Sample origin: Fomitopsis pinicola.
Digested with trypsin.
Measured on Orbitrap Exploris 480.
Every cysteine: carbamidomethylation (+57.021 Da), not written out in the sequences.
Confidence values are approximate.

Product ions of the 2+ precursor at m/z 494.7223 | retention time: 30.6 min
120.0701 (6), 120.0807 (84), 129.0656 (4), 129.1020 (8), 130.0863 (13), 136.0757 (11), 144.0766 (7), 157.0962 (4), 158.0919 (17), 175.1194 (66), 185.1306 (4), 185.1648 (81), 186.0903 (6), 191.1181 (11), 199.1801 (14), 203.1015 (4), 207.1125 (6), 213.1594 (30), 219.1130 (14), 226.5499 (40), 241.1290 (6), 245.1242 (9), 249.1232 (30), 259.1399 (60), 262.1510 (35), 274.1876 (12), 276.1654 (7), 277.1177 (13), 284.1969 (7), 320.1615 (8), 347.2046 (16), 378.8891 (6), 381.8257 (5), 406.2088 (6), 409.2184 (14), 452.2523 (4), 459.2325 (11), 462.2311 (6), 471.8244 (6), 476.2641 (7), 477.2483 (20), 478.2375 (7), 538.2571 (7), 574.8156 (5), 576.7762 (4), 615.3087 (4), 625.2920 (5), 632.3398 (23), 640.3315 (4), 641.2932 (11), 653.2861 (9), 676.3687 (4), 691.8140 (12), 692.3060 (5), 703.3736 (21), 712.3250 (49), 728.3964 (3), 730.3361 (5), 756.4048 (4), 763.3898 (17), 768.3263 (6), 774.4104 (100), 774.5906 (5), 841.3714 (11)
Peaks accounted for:
175.1194  y1
262.1510  y2
625.2920  y5
712.3250  y6
841.3714  y7
277.1177  b2
158.0919  y1-17
245.1242  y2-17
249.1232  a2
120.0807  imm. F
Sequences that fit:
  FESFTDSR	0.98
Elemental formula: C43H61N11O16 | Mass error: +0.3 ppm | Neutral mass: 987.430 Da | Residues the ladder does not order: F4-D6
Probable co-eluting peptide: VIAAGLDATR (2+, m/z 493.79): b2 213.1594, y2 276.1654, b3 284.1969, y3 347.2046, y4 462.2311, y6 632.3398, y7 703.3736, y8 774.4104